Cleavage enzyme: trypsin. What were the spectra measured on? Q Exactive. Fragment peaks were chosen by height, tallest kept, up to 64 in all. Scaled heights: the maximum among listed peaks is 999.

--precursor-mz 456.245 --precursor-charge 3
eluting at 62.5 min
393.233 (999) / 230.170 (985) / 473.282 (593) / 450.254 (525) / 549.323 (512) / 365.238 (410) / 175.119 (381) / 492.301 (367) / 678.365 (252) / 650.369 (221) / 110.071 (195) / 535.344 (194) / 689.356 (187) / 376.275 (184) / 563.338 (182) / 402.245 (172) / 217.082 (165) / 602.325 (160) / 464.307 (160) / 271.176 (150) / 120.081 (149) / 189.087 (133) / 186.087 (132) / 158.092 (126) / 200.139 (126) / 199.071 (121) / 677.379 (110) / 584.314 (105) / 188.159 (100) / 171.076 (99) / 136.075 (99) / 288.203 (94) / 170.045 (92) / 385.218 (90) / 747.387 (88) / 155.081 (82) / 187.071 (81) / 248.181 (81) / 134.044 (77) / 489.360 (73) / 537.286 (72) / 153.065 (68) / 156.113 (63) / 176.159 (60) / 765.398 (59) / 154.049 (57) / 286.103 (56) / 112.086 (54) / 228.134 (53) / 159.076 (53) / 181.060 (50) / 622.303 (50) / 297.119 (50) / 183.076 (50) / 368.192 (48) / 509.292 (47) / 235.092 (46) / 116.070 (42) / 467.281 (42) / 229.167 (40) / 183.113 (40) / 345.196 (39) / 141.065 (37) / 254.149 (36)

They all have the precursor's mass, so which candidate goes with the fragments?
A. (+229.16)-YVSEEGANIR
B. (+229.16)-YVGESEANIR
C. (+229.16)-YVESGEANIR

Selected: B, (+229.16)-YVGESEANIR. Per candidate, the matched b and y ions number 6 for A, 11 for B and 8 for C.

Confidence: 99%
Labelled peaks: b1 393.233, tag ion 230.170, y4 473.282, b3 549.323, a1 365.238, y1 175.119, b2 492.301, b4 678.365, a4 650.369, y6 689.356, y3 402.245, internal-ES 217.082, y5 602.325, a2 464.307, y2-NH3 271.176, internal-ES-CO 189.087, internal-AN 186.087, y1-NH3 158.092, internal-NI-CO 200.139, internal-ES-H2O 199.071, y5-H2O 584.314, Y immonium 136.075, y2 288.203, y3-NH3 385.218, b5-H2O 747.387, internal-GE 187.071, b5 765.398, R-NH3 immonium 112.086, internal-NI 228.134, internal-GE-CO 159.076